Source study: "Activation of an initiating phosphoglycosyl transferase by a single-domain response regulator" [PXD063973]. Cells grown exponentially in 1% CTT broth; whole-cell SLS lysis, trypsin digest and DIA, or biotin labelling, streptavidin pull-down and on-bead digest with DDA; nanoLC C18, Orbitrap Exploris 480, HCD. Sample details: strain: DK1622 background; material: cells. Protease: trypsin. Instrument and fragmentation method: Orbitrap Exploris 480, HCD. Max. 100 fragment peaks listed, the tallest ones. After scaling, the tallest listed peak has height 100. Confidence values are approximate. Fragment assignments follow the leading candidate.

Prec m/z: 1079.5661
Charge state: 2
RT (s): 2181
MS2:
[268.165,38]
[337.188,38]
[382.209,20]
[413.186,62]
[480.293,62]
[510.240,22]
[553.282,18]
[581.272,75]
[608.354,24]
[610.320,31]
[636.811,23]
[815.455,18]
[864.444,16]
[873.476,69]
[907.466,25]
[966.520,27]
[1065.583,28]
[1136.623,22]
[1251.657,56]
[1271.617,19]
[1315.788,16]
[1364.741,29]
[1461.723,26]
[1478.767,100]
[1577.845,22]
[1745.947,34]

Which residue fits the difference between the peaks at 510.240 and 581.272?
Delta = 71.032; match: alanine (A) (residue mass 71.037).

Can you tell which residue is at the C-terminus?
K, that is, lysine.

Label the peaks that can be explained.
268.17 int PAV, 382.21 int PAVN, 413.19 b4, 480.29 y4, 510.24 b5, 553.28 a6, 581.27 b6, 608.35 y5, 610.32 int PAVNLD, 873.48 y16^2, 907.47 b9, 966.52 y8, 1065.58 y9, 1136.62 y10, 1251.66 y11, 1364.74 y12, 1478.77 y13, 1577.85 y14, 1745.95 y16

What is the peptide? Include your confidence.
(pyro)-QLGMPAVNLDAVQMVQPHVK, 0.99

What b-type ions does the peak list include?
b4, b5, b6 and b9.